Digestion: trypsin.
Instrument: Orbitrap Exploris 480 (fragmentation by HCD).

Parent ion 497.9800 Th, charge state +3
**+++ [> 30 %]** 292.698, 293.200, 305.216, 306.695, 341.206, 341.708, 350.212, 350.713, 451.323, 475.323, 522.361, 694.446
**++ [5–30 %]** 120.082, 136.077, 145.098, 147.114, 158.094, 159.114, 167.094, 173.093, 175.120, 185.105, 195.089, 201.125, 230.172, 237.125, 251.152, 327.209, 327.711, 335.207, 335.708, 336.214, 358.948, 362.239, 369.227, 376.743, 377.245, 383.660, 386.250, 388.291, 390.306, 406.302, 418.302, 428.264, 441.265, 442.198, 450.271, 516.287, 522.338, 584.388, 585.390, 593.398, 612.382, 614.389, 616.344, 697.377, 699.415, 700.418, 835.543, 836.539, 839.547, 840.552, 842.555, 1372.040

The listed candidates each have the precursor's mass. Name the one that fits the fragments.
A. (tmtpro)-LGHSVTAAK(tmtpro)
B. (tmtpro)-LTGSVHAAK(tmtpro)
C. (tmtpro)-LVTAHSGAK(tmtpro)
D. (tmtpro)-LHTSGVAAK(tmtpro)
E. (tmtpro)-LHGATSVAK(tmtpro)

(A)

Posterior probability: 99%
Fragment ions:
145.098	TA-CO internal
167.094	GH-CO internal
173.093	TA internal
195.089	GH internal
201.125	VT internal
305.216	whole tag
306.695	b(3)++
341.206	b(4)-H2O++
350.212	b(4)++
390.306	a(1)
418.302	b(1)
441.265	b(6)-H2O++
450.271	b(6)++
451.323	y(1)
475.323	b(2)
522.361	y(2)
584.388	a(3)
593.398	y(3)
612.382	b(3)
694.446	y(4)
699.415	b(4)